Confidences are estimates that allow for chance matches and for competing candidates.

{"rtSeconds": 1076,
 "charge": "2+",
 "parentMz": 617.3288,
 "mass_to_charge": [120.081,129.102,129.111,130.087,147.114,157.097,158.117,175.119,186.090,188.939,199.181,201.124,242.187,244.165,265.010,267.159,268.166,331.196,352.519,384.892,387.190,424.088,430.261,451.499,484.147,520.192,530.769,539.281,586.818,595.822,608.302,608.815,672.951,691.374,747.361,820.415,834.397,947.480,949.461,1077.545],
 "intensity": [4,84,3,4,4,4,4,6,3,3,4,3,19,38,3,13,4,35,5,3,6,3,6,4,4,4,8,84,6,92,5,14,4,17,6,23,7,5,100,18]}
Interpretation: (+43.01)-IKEENFVSPK, firm
Modifications: carbamylation on the N-terminus
Theoretical neutral mass: 1232.6401 Da
Neutral mass: 1232.643 Da
Order not shown by the fragments: N5-F6
Labelled peaks: y8 at 949.461, a1 at 129.102, y9++ at 539.281, y2 at 244.165, y3 at 331.196, y7 at 820.415, y9 at 1077.545, y6 at 691.374, precursor-NH3++ at 608.815, y9-NH3++ at 530.769, y4 at 430.261, b1 at 157.097, y1-NH3 at 130.087, imm. F at 120.081, b2-NH3 at 268.166, y1 at 147.114

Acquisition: organism=Homo sapiens. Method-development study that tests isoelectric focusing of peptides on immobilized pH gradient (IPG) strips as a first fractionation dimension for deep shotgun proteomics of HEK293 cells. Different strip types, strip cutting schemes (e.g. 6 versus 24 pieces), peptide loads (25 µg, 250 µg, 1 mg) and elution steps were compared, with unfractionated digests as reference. The sample: run type: fraction series; strain: HEK293; material: cells; fraction: 09. The digest was prepared with trypsin. Dissociation method: HCD.